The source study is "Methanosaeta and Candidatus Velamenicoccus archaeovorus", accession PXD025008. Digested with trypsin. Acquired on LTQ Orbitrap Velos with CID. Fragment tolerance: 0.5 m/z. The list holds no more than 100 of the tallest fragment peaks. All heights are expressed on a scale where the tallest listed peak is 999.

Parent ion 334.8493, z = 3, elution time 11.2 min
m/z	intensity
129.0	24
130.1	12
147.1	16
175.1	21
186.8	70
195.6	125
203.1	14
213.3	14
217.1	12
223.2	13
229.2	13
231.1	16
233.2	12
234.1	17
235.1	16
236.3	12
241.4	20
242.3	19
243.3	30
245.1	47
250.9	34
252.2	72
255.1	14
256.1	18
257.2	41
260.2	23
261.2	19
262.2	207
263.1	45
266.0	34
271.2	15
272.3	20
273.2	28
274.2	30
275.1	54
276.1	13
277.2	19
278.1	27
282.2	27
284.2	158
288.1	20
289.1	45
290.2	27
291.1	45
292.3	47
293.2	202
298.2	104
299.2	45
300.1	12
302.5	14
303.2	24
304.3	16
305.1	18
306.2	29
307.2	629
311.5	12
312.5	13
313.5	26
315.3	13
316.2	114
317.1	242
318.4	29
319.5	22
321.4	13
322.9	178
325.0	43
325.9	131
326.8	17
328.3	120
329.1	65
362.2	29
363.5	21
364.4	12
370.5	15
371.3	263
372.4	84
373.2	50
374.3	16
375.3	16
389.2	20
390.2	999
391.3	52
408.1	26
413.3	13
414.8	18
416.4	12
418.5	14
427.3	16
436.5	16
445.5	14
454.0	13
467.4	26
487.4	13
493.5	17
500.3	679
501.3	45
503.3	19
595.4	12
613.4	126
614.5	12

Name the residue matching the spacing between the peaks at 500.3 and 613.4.
Between the peaks lies a gap of 113.1, matching leucine or isoleucine (L/I), for which the residue mass is 113.1.

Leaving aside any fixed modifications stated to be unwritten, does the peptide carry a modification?
No reportable modification.

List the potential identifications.
* RVDEIQSR (firm)

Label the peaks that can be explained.
y3 390.2, b4 500.3, b5 2+ 307.2, b3 or b6 2+ 371.3, y5 2+ 317.1, y2 262.2, b5 613.4, y3 2+ 195.6, b5-H2O 2+ 298.2, y4 2+ 252.2, y3 M+1 391.3, b4 M+1 501.3, y1 175.1, b5 M+1 614.5

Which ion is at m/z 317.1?
The peak at m/z 317.1 belongs to y5 2+, i.e. the last 5 residues (EIQSR), charge 2+.

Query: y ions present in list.
y1, y2, y3, y4 and y5.

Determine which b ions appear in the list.
b4 and b5.

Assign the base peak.
mz=390.2; ion=y3; description=the last 3 residues (QSR), charge 1+